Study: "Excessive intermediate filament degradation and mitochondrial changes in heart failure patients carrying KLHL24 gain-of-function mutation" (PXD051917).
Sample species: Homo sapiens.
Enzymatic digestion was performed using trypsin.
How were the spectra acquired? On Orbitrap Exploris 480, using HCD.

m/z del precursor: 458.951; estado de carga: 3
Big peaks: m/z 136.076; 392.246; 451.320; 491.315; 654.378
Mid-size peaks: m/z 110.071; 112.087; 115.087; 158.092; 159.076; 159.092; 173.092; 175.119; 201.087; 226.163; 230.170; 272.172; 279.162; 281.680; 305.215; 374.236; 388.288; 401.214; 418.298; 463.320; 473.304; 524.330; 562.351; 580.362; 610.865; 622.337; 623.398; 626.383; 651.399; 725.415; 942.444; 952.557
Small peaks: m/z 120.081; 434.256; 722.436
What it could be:
  (+304.21)-TSEIVLRPR (0.90)
Modifications: a TMTpro tag on the N-terminus; Chemical formula: C54[13C]7H108N16[15N]2O17; Calculated mass: 1373.8315 Da; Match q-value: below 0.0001; From protein: DNA damage-binding protein 2 (DDB2, Q92466); Species: Homo sapiens; Precursor neutral mass: 1373.831 Da
Peaks accounted for: 112.09 imm R-NH3, 158.09 y1-NH3, 175.12 y1, 272.17 y2, 305.22 cleaved tag, 524.33 y4-NH3, 622.34 b3, 623.40 y5-NH3, 952.56 y8-NH3
Probably mixed in: (+304.21)-SVYAAEK(+304.21)/3 at m/z 459.27, with 451.32 y1, 491.32 b2, 580.36 y2, 651.40 y3, 654.38 b3, 722.44 y4, 725.42 b4